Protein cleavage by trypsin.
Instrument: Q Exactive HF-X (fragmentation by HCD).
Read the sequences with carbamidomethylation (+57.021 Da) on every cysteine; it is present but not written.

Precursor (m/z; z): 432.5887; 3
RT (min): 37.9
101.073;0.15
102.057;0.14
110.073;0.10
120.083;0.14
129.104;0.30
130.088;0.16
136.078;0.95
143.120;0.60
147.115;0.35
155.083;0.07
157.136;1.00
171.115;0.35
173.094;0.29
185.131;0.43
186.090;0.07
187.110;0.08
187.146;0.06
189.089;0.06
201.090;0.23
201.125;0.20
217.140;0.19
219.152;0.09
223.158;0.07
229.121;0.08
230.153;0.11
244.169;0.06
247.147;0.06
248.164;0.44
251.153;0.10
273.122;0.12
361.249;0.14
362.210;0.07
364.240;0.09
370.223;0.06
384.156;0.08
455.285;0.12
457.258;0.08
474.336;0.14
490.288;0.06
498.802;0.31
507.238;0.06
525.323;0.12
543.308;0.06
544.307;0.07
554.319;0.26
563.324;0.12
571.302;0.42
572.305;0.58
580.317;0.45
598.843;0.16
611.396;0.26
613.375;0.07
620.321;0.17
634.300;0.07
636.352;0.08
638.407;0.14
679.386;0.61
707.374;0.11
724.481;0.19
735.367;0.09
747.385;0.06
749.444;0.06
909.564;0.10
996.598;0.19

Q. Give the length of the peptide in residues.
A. The peptide is 12 residues long.

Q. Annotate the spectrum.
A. 147.115 y1 +K; 248.164 y2 +T; 361.249 y3 +I; 474.336 y4 +L; 611.396 y5 +H; 724.481 y6 +L; 909.564 y8 +GQ; 455.285 y8^2; 996.598 y9 +S; 498.802 y9^2; 563.324 y10^2 +E; 598.843 y11^2 +A; 171.115 b2 +VA; 129.104 y1-H2O; 130.088 y1-NH3; 230.153 y2-H2O; 490.288 y9-NH3^2; 554.319 y10-H2O^2; 143.120 a2; 273.122 SGQ internal; 364.240 LHL internal; 101.073 imm Q; 102.057 imm E; 110.073 imm H

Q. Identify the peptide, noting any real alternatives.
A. VAESGQLHLITK
Conf.: 99%

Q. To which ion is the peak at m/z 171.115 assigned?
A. Identity of m/z 171.115: b2 - the first 2 residues (VA), charge 1+.

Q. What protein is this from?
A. Putative tRNA (cytidine(34)-2'-O)-methyltransferase (trmL, A0AAW9JU28, Carnobacterium maltaromaticum), residues 70 to 81.

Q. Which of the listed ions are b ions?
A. b2.

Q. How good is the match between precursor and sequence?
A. Calculation gives m/z 432.5821, hence an error of +15.2 ppm.